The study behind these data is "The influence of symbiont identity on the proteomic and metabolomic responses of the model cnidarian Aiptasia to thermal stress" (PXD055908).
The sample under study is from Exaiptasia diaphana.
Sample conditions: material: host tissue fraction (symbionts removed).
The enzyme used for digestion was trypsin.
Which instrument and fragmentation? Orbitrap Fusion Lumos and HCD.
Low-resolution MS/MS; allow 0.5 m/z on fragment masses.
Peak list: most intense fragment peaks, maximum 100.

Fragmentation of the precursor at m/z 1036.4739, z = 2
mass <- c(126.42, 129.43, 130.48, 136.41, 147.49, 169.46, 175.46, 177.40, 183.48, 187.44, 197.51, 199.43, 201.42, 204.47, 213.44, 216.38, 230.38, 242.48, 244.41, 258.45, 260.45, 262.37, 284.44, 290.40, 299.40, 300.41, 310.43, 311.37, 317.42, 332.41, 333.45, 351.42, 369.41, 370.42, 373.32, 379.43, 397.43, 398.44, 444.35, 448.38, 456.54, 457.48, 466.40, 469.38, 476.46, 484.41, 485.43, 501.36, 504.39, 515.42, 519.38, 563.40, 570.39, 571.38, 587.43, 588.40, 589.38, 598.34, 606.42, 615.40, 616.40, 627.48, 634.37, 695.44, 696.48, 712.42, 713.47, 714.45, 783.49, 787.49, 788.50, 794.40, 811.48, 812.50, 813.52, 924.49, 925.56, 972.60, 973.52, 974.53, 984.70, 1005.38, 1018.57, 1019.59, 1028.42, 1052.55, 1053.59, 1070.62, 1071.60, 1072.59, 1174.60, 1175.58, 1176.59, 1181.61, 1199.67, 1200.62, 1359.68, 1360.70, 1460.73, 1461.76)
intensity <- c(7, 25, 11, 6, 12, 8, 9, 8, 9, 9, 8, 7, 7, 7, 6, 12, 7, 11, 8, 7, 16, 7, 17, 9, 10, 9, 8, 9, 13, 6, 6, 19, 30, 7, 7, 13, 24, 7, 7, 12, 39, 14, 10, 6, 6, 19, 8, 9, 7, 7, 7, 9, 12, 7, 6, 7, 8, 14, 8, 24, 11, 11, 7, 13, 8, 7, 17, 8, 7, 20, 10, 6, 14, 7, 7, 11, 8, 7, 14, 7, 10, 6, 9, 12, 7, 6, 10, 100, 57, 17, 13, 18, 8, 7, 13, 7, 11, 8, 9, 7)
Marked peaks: 147.49 is y1, 260.45 is y2, 284.44 is b3, 369.41 is a4, 379.43 is b4-H2O, 397.43 is b4, 398.44 is b4+i, 456.54 is y4, 457.48 is y4+i, 466.40 is b5-H2O, 484.41 is b5, 485.43 is b5+i, 570.39 is y5, 627.48 is y6, 695.44 is b7-H2O, 713.47 is b7, 714.45 is b7+i, 787.49 is y7, 788.50 is y7+i, 973.52 is y9, 1052.55 is y10-H2O, 1053.59 is y10-NH3, 1070.62 is y10, 1071.60 is y10+i, 1181.61 is y11-H2O, 1199.67 is y11, 1200.62 is y11+i, 1359.68 is y12, 1360.70 is y12+i, 1460.73 is y13, 1461.76 is y13+i
What it could be:
1. [Gln->pyro-Glu]-QATISQTC[Carbamidomethyl]EPGEC[Carbamidomethyl]GNPVLK, probability 0.99
PTMs: cyclisation to pyroglutamate on the N-terminus, carbamidomethylation on C8 and carbamidomethylation on C13
Molecular formula: C85H138N24O32S2
Calculated mass: 2070.9350 Da
Error: -0.9 ppm
Bond coverage: 14 of 18
Measured neutral mass: 2070.933 Da